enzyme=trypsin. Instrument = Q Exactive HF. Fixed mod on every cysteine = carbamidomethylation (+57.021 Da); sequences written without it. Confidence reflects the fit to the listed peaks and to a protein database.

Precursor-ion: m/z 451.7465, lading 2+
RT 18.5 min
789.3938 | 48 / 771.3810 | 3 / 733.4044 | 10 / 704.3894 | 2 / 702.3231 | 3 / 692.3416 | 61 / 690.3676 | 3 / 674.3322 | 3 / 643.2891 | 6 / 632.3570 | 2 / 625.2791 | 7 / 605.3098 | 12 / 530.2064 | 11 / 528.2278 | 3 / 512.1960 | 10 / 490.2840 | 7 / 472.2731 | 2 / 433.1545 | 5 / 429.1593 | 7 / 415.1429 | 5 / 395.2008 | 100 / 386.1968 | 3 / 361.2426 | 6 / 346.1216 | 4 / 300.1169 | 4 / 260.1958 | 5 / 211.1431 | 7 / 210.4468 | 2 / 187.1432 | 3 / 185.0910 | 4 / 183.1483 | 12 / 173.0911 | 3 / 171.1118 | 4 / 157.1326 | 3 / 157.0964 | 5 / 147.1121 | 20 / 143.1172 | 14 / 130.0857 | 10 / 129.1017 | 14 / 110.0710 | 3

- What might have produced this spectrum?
  - LPSDETIK (99%)

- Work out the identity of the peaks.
  129.1017	y1-H2O
130.0857	y1-NH3
147.1121	y1
157.0964	int PS-CO
183.1483	a2
185.0910	int PS
211.1431	b2
260.1958	y2
300.1169	int PSD
346.1216	int DET
361.2426	y3
386.1968	y7-H2O^2
395.2008	y7^2
429.1593	int PSDE
433.1545	int SDET
472.2731	y4-H2O
490.2840	y4
530.2064	int PSDET
605.3098	y5
625.2791	b6-H2O
643.2891	b6
674.3322	y6-H2O
692.3416	y6
771.3810	y7-H2O
789.3938	y7

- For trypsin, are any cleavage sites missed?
  Missed cleavages: none.